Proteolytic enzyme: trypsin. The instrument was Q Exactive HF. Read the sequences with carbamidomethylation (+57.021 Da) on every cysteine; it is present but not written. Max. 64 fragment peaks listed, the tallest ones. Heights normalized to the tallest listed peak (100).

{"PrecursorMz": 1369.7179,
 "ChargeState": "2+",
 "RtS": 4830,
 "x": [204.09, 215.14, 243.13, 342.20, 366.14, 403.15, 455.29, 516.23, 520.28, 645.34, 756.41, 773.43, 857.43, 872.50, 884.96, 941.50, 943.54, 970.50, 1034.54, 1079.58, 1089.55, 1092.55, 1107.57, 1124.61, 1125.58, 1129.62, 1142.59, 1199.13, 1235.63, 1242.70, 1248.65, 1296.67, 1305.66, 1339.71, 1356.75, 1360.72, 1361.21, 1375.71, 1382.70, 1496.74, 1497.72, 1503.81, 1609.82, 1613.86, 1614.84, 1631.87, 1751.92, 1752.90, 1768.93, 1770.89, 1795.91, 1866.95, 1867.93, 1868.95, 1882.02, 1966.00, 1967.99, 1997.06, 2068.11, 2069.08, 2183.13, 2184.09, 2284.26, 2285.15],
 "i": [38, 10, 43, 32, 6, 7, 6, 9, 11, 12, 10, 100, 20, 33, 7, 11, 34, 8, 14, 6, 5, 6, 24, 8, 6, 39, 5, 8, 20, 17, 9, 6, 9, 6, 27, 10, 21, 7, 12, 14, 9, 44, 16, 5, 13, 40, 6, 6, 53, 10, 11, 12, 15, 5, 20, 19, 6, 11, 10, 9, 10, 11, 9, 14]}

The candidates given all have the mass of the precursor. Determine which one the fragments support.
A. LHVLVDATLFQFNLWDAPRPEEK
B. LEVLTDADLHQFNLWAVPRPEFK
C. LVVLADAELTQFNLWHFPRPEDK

Candidate B: LEVLTDADLHQFNLWAVPRPEFK. Count of matched b and y ions: 1 for A, 32 for B and 2 for C.

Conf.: very strong, 99%
What each peak is: 773.43: y6 | 1768.93: y14 | 1503.81: y12 | 243.13: b2 | 1631.87: y13 | 1129.62: y9 | 943.54: y8 | 872.50: y7 | 342.20: b3 | 1356.75: y11 | 1107.57: b10 | 1361.21: precursor-NH3++ | 1235.63: b11 | 857.43: b8 | 1882.02: y15 | 1966.00: b17 | 1242.70: y10 | 1609.82: b14 | 1496.74: b13 | 1034.54: y17++ | 1614.84: y13-NH3 | 1866.95: b16 | 1382.70: b12 | 941.50: y15++ | 520.28: y4 | 1997.06: y16 | 1795.91: b15 | 756.41: y6-NH3 | 215.14: a2 | 1360.72: precursor-H2O++ | 1248.65: y21++ | 1199.13: y20++ | 970.50: b9 | 884.96: y14++ | 403.15: int TDAD | 1079.58: a10 | 455.29: b4 | 1339.71: y11-NH3 | 1751.92: y14-NH3 | 1296.67: b22++ | 1613.86: y13-H2O | 1142.59: y19++ | 1089.55: b10-H2O